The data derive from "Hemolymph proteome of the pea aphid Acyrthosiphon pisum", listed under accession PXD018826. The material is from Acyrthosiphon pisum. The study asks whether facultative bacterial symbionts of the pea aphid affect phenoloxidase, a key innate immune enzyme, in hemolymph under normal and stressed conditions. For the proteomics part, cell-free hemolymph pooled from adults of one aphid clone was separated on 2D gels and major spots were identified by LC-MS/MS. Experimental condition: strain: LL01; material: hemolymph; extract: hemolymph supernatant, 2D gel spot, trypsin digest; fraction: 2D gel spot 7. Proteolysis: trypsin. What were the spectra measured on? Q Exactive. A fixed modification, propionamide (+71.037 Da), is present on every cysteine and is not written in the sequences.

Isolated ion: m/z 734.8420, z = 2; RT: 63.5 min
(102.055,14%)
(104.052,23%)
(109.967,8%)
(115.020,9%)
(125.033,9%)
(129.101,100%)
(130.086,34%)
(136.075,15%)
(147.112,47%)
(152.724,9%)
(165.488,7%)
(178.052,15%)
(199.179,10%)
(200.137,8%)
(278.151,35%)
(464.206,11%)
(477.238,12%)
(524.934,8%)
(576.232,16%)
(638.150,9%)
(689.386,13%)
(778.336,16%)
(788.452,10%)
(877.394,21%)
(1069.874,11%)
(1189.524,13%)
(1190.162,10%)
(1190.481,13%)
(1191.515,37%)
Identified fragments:
  147.11 y1+
  278.15 y2+
  464.21 y4+
  576.23 b4+
  778.34 b6+
  877.39 b7+
  1191.52 b10+
  129.10 y1-H2O+
  130.09 y1-NH3+
  102.06 immonium E
  104.05 immonium M
Peptide: (+27.99)-RFEDTTVQADMK - 35%